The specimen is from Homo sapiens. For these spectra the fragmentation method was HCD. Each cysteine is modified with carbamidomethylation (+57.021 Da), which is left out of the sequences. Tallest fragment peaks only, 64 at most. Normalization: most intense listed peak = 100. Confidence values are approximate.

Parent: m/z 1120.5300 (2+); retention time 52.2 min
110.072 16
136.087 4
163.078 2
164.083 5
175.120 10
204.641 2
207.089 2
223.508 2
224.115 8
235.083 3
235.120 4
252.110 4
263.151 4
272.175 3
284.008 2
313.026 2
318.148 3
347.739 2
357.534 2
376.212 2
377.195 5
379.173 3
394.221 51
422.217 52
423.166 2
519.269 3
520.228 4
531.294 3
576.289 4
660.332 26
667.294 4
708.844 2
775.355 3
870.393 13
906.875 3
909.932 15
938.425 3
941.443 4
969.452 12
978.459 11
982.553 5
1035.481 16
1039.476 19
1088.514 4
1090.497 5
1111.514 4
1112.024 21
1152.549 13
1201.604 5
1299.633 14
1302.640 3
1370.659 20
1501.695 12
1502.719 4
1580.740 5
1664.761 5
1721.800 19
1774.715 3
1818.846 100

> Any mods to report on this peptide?
No reportable modification.

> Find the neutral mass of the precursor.
2239.045 Da = 2 × (m/z − 1.00728).

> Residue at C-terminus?
R, that is, arginine.

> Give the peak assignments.
m/z 110.072: H immonium
m/z 175.120: y1
m/z 224.115: internal NH-CO
m/z 235.120: internal HP
m/z 252.110: internal NH
m/z 318.148: internal PGY
m/z 394.221: a4
m/z 422.217: b4
m/z 519.269: b5
m/z 520.228: internal PGYMA
m/z 531.294: y4
m/z 576.289: b6
m/z 660.332: y5
m/z 667.294: internal PGYMAF
m/z 775.355: y6
m/z 870.393: b8
m/z 909.932: y15++
m/z 938.425: y7
m/z 941.443: b9
m/z 969.452: y16-H2O++
m/z 978.459: y16++
m/z 1035.481: y17++
m/z 1039.476: y8
m/z 1088.514: b10
m/z 1111.514: precursor-H2O++
m/z 1112.024: precursor-NH3++
m/z 1152.549: y9
m/z 1201.604: b11
m/z 1299.633: y10
m/z 1302.640: b12
m/z 1370.659: y11
m/z 1501.695: y12
m/z 1580.740: b14
m/z 1664.761: y13
m/z 1721.800: y14
m/z 1818.846: y15

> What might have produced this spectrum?
AVNHPGYMAFLTYDEVQER
Posterior probability: 99%

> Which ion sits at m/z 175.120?
The annotation at m/z 175.120 is y1, which stands for the last residue (R), charge 1+.